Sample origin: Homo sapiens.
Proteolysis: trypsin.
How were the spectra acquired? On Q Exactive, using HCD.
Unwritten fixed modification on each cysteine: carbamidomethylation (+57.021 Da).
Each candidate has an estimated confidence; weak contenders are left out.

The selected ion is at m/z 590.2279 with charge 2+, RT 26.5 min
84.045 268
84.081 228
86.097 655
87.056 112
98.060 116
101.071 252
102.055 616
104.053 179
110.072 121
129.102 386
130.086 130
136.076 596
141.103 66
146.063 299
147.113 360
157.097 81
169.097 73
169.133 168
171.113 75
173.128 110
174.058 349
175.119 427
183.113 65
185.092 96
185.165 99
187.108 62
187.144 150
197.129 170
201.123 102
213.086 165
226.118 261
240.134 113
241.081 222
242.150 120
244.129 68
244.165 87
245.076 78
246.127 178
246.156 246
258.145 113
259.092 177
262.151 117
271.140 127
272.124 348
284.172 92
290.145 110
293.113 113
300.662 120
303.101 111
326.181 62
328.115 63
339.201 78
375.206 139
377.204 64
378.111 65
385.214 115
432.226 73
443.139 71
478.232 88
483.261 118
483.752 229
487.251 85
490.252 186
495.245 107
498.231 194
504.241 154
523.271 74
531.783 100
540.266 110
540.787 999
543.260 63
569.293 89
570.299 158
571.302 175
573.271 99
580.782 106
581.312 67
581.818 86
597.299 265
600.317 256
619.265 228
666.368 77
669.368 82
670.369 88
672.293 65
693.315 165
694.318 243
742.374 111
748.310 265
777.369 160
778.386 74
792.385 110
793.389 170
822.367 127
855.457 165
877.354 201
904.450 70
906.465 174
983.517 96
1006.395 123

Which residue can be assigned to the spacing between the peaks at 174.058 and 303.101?
Gap of 129.043 observed, consistent with residue mass 129.043 for glutamate (E).

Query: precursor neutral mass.
Mass (neutral) 1178.441 Da, computed as (m/z − 1.00728) × 2.

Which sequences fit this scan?
(+42.01)-MEEEDEEAR 0.99

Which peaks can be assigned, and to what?
* 175.12 = y1
* 246.16 = y2
* 504.24 = y4
* 619.27 = y5
* 748.31 = y6
* 877.35 = y7
* 1006.40 = y8
* 174.06 = b1
* 303.10 = b2
* 146.06 = a1
* 84.05 = immonium E-H2O
* 102.06 = immonium E
* 104.05 = immonium M

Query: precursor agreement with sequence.
The deviation from the calculated m/z of 590.2272 is +1.3 ppm.

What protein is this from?
Lysosomal dipeptide transporter MFSD1 (MFSD1, Q9H3U5), residues 1 to 9.

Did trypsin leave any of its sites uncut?
No.

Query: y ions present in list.
y1, y2, y4, y5, y6, y7 and y8.